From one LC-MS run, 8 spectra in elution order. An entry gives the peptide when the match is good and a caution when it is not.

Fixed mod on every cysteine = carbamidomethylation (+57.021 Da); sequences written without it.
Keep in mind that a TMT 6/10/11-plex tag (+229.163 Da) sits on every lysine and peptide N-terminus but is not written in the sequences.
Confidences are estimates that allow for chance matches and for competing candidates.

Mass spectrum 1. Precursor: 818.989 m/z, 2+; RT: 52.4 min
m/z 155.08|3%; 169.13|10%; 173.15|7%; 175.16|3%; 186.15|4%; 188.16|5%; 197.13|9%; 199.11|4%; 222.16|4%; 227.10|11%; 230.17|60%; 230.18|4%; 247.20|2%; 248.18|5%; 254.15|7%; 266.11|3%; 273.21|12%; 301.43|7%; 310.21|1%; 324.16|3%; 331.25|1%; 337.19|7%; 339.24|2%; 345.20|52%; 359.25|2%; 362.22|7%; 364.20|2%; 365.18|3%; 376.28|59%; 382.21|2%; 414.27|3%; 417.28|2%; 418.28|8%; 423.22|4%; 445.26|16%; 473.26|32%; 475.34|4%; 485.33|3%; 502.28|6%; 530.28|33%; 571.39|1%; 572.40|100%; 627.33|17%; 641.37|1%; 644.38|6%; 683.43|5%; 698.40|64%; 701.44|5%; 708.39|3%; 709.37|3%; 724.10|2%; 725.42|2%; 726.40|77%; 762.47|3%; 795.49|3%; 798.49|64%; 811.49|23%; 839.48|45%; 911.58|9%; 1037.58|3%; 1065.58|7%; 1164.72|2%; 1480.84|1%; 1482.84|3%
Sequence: N(+0.98)QGPVIPEPVK, 0.99
Ions assigned:
m/z 155.08|3% [internal GP]; 169.13|10% [internal PV-CO]; 173.15|7% [unassigned]; 175.16|3% [unassigned]; 186.15|4% [unassigned]; 188.16|5% [unassigned]; 197.13|9% [internal PV]; 199.11|4% [internal PE-CO]; 222.16|4% [unassigned]; 227.10|11% [internal PE]; 230.17|60% [whole tag]; 230.18|4% [unassigned]; 247.20|2% [unassigned]; 248.18|5% [unassigned]; 254.15|7% [internal GPV]; 266.11|3% [unassigned]; 273.21|12% [unassigned]; 301.43|7% [unassigned]; 310.21|1% [internal PVI]; 324.16|3% [internal PEP]; 331.25|1% [unassigned]; 337.19|7% [unassigned]; 339.24|2% [unassigned]; 345.20|52% [b1]; 359.25|2% [y1-NH3]; 362.22|7% [unassigned]; 364.20|2% [unassigned]; 365.18|3% [unassigned]; 376.28|59% [y1]; 382.21|2% [internal QGPV]; 414.27|3% [unassigned]; 417.28|2% [unassigned]; 418.28|8% [unassigned]; 423.22|4% [internal PEPV]; 445.26|16% [a2]; 473.26|32% [b2]; 475.34|4% [y2]; 485.33|3% [unassigned]; 502.28|6% [a3]; 530.28|33% [b3]; 571.39|1% [unassigned]; 572.40|100% [y3]; 627.33|17% [b4]; 641.37|1% [unassigned]; 644.38|6% [unassigned]; 683.43|5% [y4-H2O]; 698.40|64% [a5]; 701.44|5% [y4]; 708.39|3% [b5-H2O]; 709.37|3% [b5-NH3]; 724.10|2% [unassigned]; 725.42|2% [unassigned]; 726.40|77% [b5]; 762.47|3% [unassigned]; 795.49|3% [unassigned]; 798.49|64% [y5]; 811.49|23% [a6]; 839.48|45% [b6]; 911.58|9% [y6]; 1037.58|3% [a8]; 1065.58|7% [b8]; 1164.72|2% [y9]; 1480.84|1% [unassigned]; 1482.84|3% [unassigned]

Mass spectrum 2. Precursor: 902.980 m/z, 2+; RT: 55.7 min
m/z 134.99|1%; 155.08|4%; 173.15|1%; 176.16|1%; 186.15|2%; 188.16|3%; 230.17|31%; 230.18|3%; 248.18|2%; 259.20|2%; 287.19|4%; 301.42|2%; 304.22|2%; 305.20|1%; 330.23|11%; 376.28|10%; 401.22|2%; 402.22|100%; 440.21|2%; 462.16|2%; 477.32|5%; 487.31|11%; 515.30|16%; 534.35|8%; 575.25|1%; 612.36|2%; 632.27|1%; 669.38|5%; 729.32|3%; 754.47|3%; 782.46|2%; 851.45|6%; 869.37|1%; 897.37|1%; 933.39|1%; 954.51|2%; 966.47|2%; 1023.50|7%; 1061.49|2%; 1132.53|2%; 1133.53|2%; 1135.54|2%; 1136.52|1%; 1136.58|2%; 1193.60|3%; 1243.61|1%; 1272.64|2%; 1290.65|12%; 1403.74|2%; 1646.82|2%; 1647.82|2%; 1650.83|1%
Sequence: GDIPGLGDD(-18.01)GYGTK, 0.85
Ions assigned:
m/z 134.99|1% [unassigned]; 155.08|4% [internal PG]; 173.15|1% [unassigned]; 176.16|1% [unassigned]; 186.15|2% [unassigned]; 188.16|3% [unassigned]; 230.17|31% [whole tag]; 230.18|3% [unassigned]; 248.18|2% [unassigned]; 259.20|2% [a1]; 287.19|4% [b1]; 301.42|2% [unassigned]; 304.22|2% [unassigned]; 305.20|1% [unassigned]; 330.23|11% [unassigned]; 376.28|10% [y1]; 401.22|2% [unassigned]; 402.22|100% [b2]; 440.21|2% [internal PGLGD]; 462.16|2% [unassigned]; 477.32|5% [y2]; 487.31|11% [a3]; 515.30|16% [b3]; 534.35|8% [y3]; 575.25|1% [unassigned]; 612.36|2% [b4]; 632.27|1% [unassigned]; 669.38|5% [b5]; 729.32|3% [unassigned]; 754.47|3% [a6]; 782.46|2% [b6]; 851.45|6% [y6]; 869.37|1% [unassigned]; 897.37|1% [unassigned]; 933.39|1% [unassigned]; 954.51|2% [b8]; 966.47|2% [y7]; 1023.50|7% [y8]; 1061.49|2% [unassigned]; 1132.53|2% [unassigned]; 1133.53|2% [unassigned]; 1135.54|2% [unassigned]; 1136.52|1% [unassigned]; 1136.58|2% [y9]; 1193.60|3% [y10]; 1243.61|1% [unassigned]; 1272.64|2% [y11-H2O]; 1290.65|12% [y11]; 1403.74|2% [y12]; 1646.82|2% [unassigned]; 1647.82|2% [unassigned]; 1650.83|1% [unassigned]

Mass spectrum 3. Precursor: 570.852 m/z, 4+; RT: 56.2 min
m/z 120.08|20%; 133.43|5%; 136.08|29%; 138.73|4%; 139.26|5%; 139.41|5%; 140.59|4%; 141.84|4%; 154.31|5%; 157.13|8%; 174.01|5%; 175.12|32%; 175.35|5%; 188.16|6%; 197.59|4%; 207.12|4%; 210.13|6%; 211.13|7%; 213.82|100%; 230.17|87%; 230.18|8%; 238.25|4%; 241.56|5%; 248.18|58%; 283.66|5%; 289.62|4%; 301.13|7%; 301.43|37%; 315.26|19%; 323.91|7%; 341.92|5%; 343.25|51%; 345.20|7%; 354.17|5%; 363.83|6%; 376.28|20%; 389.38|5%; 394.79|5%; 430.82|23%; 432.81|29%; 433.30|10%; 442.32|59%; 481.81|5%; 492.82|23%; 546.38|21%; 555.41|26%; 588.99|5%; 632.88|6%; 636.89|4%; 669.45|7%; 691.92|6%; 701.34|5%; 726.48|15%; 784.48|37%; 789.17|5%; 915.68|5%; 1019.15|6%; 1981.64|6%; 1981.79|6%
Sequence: LVINDLTYHVRPPKR as its M+1 isotope, 0.99
Ions assigned:
m/z 120.08|20% [unassigned]; 133.43|5% [unassigned]; 136.08|29% [Imm-Y]; 138.73|4% [unassigned]; 139.26|5% [unassigned]; 139.41|5% [unassigned]; 140.59|4% [unassigned]; 141.84|4% [unassigned]; 154.31|5% [unassigned]; 157.13|8% [unassigned]; 174.01|5% [unassigned]; 175.12|32% [y1]; 175.35|5% [unassigned]; 188.16|6% [unassigned]; 197.59|4% [unassigned]; 207.12|4% [unassigned]; 210.13|6% [unassigned]; 211.13|7% [unassigned]; 213.82|100% [unassigned]; 230.17|87% [whole tag]; 230.18|8% [unassigned]; 238.25|4% [unassigned]; 241.56|5% [unassigned]; 248.18|58% [unassigned]; 283.66|5% [unassigned]; 289.62|4% [unassigned]; 301.13|7% [unassigned]; 301.43|37% [unassigned]; 315.26|19% [a1]; 323.91|7% [unassigned]; 341.92|5% [unassigned]; 343.25|51% [b1]; 345.20|7% [unassigned]; 354.17|5% [unassigned]; 363.83|6% [unassigned]; 376.28|20% [unassigned]; 389.38|5% [unassigned]; 394.79|5% [unassigned]; 430.82|23% [unassigned]; 432.81|29% [unassigned]; 433.30|10% [unassigned]; 442.32|59% [b2]; 481.81|5% [unassigned]; 492.82|23% [unassigned]; 546.38|21% [unassigned]; 555.41|26% [b3]; 588.99|5% [unassigned]; 632.88|6% [y8-NH3++]; 636.89|4% [unassigned]; 669.45|7% [b4]; 691.92|6% [y9++]; 701.34|5% [unassigned]; 726.48|15% [y4]; 784.48|37% [b5]; 789.17|5% [unassigned]; 915.68|5% [unassigned]; 1019.15|6% [unassigned]; 1981.64|6% [unassigned]; 1981.79|6% [unassigned]

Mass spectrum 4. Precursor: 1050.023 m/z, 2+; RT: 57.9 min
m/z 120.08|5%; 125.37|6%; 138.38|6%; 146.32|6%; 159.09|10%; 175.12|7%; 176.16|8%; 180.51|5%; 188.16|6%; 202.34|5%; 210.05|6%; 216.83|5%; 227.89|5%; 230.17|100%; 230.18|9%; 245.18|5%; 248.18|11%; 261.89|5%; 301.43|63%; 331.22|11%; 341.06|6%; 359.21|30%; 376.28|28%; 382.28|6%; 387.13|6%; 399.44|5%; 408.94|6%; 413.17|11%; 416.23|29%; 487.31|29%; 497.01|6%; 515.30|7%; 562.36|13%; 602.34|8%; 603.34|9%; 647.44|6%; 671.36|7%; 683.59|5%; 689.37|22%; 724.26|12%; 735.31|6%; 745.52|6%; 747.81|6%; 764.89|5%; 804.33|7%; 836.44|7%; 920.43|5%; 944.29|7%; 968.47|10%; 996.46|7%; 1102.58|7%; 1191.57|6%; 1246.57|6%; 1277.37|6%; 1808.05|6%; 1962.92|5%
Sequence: EGVSSFCPEGEQWK as its M+1 isotope, 0.99
Ions assigned:
m/z 120.08|5% [Imm-F]; 125.37|6% [unassigned]; 138.38|6% [unassigned]; 146.32|6% [unassigned]; 159.09|10% [Imm-W]; 175.12|7% [unassigned]; 176.16|8% [unassigned]; 180.51|5% [unassigned]; 188.16|6% [unassigned]; 202.34|5% [unassigned]; 210.05|6% [unassigned]; 216.83|5% [unassigned]; 227.89|5% [unassigned]; 230.17|100% [whole tag]; 230.18|9% [unassigned]; 245.18|5% [unassigned]; 248.18|11% [unassigned]; 261.89|5% [unassigned]; 301.43|63% [unassigned]; 331.22|11% [a1]; 341.06|6% [unassigned]; 359.21|30% [b1]; 376.28|28% [y1]; 382.28|6% [unassigned]; 387.13|6% [internal CPE]; 399.44|5% [unassigned]; 408.94|6% [unassigned]; 413.17|11% [internal PEGE]; 416.23|29% [b2]; 487.31|29% [a3]; 497.01|6% [unassigned]; 515.30|7% [b3]; 562.36|13% [y2]; 602.34|8% [b4]; 603.34|9% [b4 isotope]; 647.44|6% [unassigned]; 671.36|7% [b5-H2O]; 683.59|5% [unassigned]; 689.37|22% [b5]; 724.26|12% [unassigned]; 735.31|6% [unassigned]; 745.52|6% [unassigned]; 747.81|6% [unassigned]; 764.89|5% [unassigned]; 804.33|7% [unassigned]; 836.44|7% [b6]; 920.43|5% [unassigned]; 944.29|7% [unassigned]; 968.47|10% [a7]; 996.46|7% [b7]; 1102.58|7% [y7]; 1191.57|6% [unassigned]; 1246.57|6% [unassigned]; 1277.37|6% [unassigned]; 1808.05|6% [unassigned]; 1962.92|5% [unassigned]

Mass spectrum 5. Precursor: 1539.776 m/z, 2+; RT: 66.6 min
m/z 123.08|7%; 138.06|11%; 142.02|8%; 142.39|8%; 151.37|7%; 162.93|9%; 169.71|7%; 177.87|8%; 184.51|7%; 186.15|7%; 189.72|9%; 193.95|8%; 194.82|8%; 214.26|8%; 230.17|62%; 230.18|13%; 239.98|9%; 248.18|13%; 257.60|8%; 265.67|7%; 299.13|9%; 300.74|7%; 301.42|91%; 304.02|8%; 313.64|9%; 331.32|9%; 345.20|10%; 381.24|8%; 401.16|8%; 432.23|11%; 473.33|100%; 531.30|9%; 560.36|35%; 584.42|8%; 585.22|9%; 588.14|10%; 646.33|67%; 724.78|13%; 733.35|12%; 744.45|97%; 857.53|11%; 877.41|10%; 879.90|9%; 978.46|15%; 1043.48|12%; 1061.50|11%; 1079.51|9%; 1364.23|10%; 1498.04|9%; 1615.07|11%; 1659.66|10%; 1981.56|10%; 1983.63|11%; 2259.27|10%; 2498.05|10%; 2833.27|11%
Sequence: DSVDSGSTTPNSPVSESALCIPSSPK as its M+1 isotope, 0.90
Ions assigned:
m/z 123.08|7% [unassigned]; 138.06|11% [unassigned]; 142.02|8% [unassigned]; 142.39|8% [unassigned]; 151.37|7% [unassigned]; 162.93|9% [unassigned]; 169.71|7% [unassigned]; 177.87|8% [unassigned]; 184.51|7% [unassigned]; 186.15|7% [unassigned]; 189.72|9% [unassigned]; 193.95|8% [unassigned]; 194.82|8% [unassigned]; 214.26|8% [unassigned]; 230.17|62% [whole tag]; 230.18|13% [unassigned]; 239.98|9% [unassigned]; 248.18|13% [unassigned]; 257.60|8% [unassigned]; 265.67|7% [unassigned]; 299.13|9% [internal PNS]; 300.74|7% [unassigned]; 301.42|91% [unassigned]; 304.02|8% [unassigned]; 313.64|9% [unassigned]; 331.32|9% [unassigned]; 345.20|10% [b1]; 381.24|8% [unassigned]; 401.16|8% [unassigned]; 432.23|11% [b2]; 473.33|100% [y2]; 531.30|9% [b3]; 560.36|35% [y3]; 584.42|8% [unassigned]; 585.22|9% [unassigned]; 588.14|10% [unassigned]; 646.33|67% [b4]; 724.78|13% [unassigned]; 733.35|12% [b5]; 744.45|97% [y5]; 857.53|11% [y6]; 877.41|10% [b7]; 879.90|9% [unassigned]; 978.46|15% [b8]; 1043.48|12% [unassigned]; 1061.50|11% [b9-H2O]; 1079.51|9% [b9]; 1364.23|10% [unassigned]; 1498.04|9% [unassigned]; 1615.07|11% [unassigned]; 1659.66|10% [unassigned]; 1981.56|10% [unassigned]; 1983.63|11% [unassigned]; 2259.27|10% [unassigned]; 2498.05|10% [unassigned]; 2833.27|11% [unassigned]

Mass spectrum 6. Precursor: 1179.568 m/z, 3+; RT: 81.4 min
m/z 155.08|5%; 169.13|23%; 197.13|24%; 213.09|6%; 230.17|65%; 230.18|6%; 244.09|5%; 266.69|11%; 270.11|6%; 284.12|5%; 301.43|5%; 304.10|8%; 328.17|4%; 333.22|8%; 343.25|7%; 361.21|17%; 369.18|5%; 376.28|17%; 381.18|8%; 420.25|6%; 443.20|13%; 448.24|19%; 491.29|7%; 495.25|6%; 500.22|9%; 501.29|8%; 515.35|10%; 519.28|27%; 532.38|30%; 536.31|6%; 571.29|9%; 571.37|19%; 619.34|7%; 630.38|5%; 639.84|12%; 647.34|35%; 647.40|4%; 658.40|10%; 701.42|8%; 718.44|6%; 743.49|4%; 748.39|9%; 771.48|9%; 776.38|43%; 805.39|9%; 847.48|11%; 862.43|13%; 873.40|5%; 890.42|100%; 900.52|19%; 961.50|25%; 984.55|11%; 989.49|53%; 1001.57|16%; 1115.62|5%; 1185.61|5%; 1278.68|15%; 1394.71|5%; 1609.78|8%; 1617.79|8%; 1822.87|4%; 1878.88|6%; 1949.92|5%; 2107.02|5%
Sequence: MSAQENVPVMN(+0.98)GVAGPDSEDYNPWADRK, 0.85
Ions assigned:
m/z 155.08|5% [internal GP]; 169.13|23% [internal VP-CO]; 197.13|24% [internal VP]; 213.09|6% [internal PD]; 230.17|65% [whole tag]; 230.18|6% [unassigned]; 244.09|5% [internal EN]; 266.69|11% [y2++]; 270.11|6% [internal GPD]; 284.12|5% [unassigned]; 301.43|5% [unassigned]; 304.10|8% [internal MN(+0.98)G]; 328.17|4% [internal PVM]; 333.22|8% [a1]; 343.25|7% [unassigned]; 361.21|17% [b1]; 369.18|5% [unassigned]; 376.28|17% [y1]; 381.18|8% [unassigned]; 420.25|6% [a2]; 443.20|13% [internal PVMN(+0.98)]; 448.24|19% [b2]; 491.29|7% [a3]; 495.25|6% [unassigned]; 500.22|9% [internal PVMN(+0.98)G]; 501.29|8% [y6++]; 515.35|10% [y2-NH3]; 519.28|27% [b3]; 532.38|30% [y2]; 536.31|6% [unassigned]; 571.29|9% [unassigned]; 571.37|19% [unassigned]; 619.34|7% [a4]; 630.38|5% [y3-NH3]; 639.84|12% [y8++]; 647.34|35% [b4]; 647.40|4% [y3]; 658.40|10% [unassigned]; 701.42|8% [y4-NH3]; 718.44|6% [y4]; 743.49|4% [unassigned]; 748.39|9% [a5]; 771.48|9% [unassigned]; 776.38|43% [b5]; 805.39|9% [y11++]; 847.48|11% [unassigned]; 862.43|13% [a6]; 873.40|5% [b6-NH3]; 890.42|100% [b6]; 900.52|19% [unassigned]; 961.50|25% [a7]; 984.55|11% [y6-NH3]; 989.49|53% [b7]; 1001.57|16% [y6]; 1115.62|5% [y7]; 1185.61|5% [b9]; 1278.68|15% [y8]; 1394.71|5% [unassigned]; 1609.78|8% [y11]; 1617.79|8% [unassigned]; 1822.87|4% [unassigned]; 1878.88|6% [y14]; 1949.92|5% [y15]; 2107.02|5% [unassigned]

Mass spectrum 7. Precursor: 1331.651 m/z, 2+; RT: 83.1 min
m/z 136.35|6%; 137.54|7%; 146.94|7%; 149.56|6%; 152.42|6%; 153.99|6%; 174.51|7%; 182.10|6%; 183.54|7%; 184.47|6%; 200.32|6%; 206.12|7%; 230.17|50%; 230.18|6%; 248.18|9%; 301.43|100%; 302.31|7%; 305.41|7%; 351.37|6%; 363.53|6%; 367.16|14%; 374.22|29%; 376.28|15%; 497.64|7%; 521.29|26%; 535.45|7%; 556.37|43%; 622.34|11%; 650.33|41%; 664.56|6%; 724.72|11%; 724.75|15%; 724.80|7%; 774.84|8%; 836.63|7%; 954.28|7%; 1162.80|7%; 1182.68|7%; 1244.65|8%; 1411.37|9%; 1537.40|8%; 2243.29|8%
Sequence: SGFEPP(+15.99)GDIEFEDYTQPMK as its M+1 isotope, 0.40; alternatively SGFEPPGDIEFEDYTQPM(+15.99)K as its M+1 isotope, 0.10
Too few site-determining ions to place the modification firmly.
Ions assigned, taking the likeliest candidate:
m/z 136.35|6% [unassigned]; 137.54|7% [unassigned]; 146.94|7% [unassigned]; 149.56|6% [unassigned]; 152.42|6% [unassigned]; 153.99|6% [unassigned]; 174.51|7% [unassigned]; 182.10|6% [unassigned]; 183.54|7% [unassigned]; 184.47|6% [unassigned]; 200.32|6% [unassigned]; 206.12|7% [unassigned]; 230.17|50% [whole tag]; 230.18|6% [unassigned]; 248.18|9% [unassigned]; 301.43|100% [unassigned]; 302.31|7% [unassigned]; 305.41|7% [unassigned]; 351.37|6% [unassigned]; 363.53|6% [unassigned]; 367.16|14% [unassigned]; 374.22|29% [b2]; 376.28|15% [y1]; 497.64|7% [unassigned]; 521.29|26% [b3]; 535.45|7% [unassigned]; 556.37|43% [unassigned]; 622.34|11% [a4]; 650.33|41% [b4]; 664.56|6% [unassigned]; 724.72|11% [unassigned]; 724.75|15% [unassigned]; 724.80|7% [unassigned]; 774.84|8% [unassigned]; 836.63|7% [unassigned]; 954.28|7% [unassigned]; 1162.80|7% [unassigned]; 1182.68|7% [unassigned]; 1244.65|8% [unassigned]; 1411.37|9% [unassigned]; 1537.40|8% [unassigned]; 2243.29|8% [unassigned]

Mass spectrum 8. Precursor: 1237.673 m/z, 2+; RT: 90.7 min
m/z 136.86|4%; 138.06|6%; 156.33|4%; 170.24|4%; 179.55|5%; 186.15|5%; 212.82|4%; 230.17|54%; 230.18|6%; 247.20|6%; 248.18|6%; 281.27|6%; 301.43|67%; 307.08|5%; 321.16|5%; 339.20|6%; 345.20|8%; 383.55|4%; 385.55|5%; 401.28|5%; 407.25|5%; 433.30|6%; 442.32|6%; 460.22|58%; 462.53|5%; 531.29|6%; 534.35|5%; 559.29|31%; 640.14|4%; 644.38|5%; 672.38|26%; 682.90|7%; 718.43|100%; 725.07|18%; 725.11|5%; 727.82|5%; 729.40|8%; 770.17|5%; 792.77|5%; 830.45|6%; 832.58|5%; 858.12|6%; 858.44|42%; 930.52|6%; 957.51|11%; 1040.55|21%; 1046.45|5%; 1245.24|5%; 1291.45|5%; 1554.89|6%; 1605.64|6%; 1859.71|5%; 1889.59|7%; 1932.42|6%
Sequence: DDVIGEVM(+15.99)VPLAGVDPSTGK as its M+1 isotope, 0.95; alternatively DDVIGEVMVP(+15.99)LAGVDPSTGK as its M+1 isotope, 0.05
Too few site-determining ions to place the modification firmly.
Ions assigned, taking the likeliest candidate:
m/z 136.86|4% [unassigned]; 138.06|6% [unassigned]; 156.33|4% [unassigned]; 170.24|4% [unassigned]; 179.55|5% [unassigned]; 186.15|5% [unassigned]; 212.82|4% [unassigned]; 230.17|54% [whole tag]; 230.18|6% [unassigned]; 247.20|6% [unassigned]; 248.18|6% [unassigned]; 281.27|6% [unassigned]; 301.43|67% [unassigned]; 307.08|5% [unassigned]; 321.16|5% [unassigned]; 339.20|6% [internal PLAG]; 345.20|8% [b1]; 383.55|4% [unassigned]; 385.55|5% [unassigned]; 401.28|5% [unassigned]; 407.25|5% [unassigned]; 433.30|6% [y2]; 442.32|6% [unassigned]; 460.22|58% [b2]; 462.53|5% [unassigned]; 531.29|6% [a3]; 534.35|5% [y3]; 559.29|31% [b3]; 640.14|4% [unassigned]; 644.38|5% [a4]; 672.38|26% [b4]; 682.90|7% [unassigned]; 718.43|100% [y5]; 725.07|18% [unassigned]; 725.11|5% [unassigned]; 727.82|5% [unassigned]; 729.40|8% [b5]; 770.17|5% [unassigned]; 792.77|5% [unassigned]; 830.45|6% [a6]; 832.58|5% [unassigned]; 858.12|6% [unassigned]; 858.44|42% [b6]; 930.52|6% [unassigned]; 957.51|11% [b7]; 1040.55|21% [b8-CH4SO]; 1046.45|5% [unassigned]; 1245.24|5% [unassigned]; 1291.45|5% [unassigned]; 1554.89|6% [unassigned]; 1605.64|6% [unassigned]; 1859.71|5% [unassigned]; 1889.59|7% [unassigned]; 1932.42|6% [unassigned]

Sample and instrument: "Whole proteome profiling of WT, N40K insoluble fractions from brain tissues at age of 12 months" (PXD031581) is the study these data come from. The sample is from Mus musculus. Conditions of this sample: run type: fraction series; material: hippocampus; time: 12 months of age; extract: RIPA-insoluble fraction (8 M urea, 2% SDS); tmt mix: wild type and N40K transgenic; fraction: 35. The peptides result from digestion with trypsin. The fragmentation method was HCD, and the measurements were made on Q Exactive HF.